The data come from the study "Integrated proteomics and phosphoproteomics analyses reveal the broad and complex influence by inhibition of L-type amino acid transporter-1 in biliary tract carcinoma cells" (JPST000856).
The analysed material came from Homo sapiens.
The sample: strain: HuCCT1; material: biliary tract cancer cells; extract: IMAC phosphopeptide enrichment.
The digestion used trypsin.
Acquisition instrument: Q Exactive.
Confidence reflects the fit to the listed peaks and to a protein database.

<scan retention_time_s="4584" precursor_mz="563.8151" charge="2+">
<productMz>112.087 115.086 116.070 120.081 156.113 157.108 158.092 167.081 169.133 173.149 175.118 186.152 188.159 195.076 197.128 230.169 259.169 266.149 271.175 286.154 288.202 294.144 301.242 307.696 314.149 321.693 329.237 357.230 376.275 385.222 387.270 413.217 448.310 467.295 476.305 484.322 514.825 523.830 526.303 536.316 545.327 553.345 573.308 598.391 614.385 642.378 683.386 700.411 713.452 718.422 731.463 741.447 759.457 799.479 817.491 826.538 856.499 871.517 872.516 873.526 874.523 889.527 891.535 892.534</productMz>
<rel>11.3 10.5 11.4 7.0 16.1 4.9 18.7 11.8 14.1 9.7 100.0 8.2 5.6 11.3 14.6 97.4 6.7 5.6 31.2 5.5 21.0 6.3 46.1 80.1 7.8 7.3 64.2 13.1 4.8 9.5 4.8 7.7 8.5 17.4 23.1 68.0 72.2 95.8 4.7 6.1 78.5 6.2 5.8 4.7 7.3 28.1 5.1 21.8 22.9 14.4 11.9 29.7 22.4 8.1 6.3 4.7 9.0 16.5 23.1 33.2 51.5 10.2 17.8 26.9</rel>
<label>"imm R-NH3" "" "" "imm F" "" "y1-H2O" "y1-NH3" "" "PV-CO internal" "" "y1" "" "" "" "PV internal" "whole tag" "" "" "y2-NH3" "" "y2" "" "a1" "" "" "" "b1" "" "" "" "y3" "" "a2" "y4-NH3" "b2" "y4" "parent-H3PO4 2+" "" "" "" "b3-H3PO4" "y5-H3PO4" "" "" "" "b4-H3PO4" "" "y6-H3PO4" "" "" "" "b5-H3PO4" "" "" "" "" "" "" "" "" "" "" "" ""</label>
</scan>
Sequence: [TMT6plex]-VFS[Phospho]PVIR - 99%
Mass error: +0.5 ppm
Intensity explained: 55%
Bond coverage: 6 of 6
Stretches of unproven order: none